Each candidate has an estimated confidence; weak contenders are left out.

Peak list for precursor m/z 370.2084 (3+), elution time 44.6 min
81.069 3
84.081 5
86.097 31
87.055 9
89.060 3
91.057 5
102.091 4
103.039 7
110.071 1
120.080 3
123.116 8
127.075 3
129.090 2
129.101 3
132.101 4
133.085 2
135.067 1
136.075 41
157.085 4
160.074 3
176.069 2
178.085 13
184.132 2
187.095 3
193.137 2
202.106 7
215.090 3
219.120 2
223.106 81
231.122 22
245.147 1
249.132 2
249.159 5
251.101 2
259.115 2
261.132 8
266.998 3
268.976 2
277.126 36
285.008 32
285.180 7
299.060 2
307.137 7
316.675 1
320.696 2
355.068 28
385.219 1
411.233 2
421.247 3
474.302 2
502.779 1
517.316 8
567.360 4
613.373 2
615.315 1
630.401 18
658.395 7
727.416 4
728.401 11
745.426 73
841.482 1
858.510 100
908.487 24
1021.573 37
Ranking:
* SYLDRVRSL - 0.99
Modifications: none
Calculated mass: 1107.6037 Da
Precursor mass error: -0.3 ppm
Matched intensity: 58%
Backbone bonds with an ion: 6 of 8
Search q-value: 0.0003
Protein match: Keratin, type I cytoskeletal 18 (KRT18, P05783)
Position in protein: 93-101
Order taken from the database: V6-S8
Ion assignments:
ion	m/z
Imm-L/I	86.097
y1	132.101
Imm-Y	136.075
a2	223.106
b2	251.101
int LDR	385.219
y7-NH3^2	421.247
y4	474.302
y8-NH3^2	502.779
y5-NH3	613.373
y5	630.401
y6-H2O	727.416
y6-NH3	728.401
y6	745.426
y7-NH3	841.482
y7	858.510
y8	1021.573

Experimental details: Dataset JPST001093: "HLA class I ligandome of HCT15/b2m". Sample organism: Homo sapiens. Digestion protocol: none (no protease). The mass spectrometer used for acquisition was Q Exactive.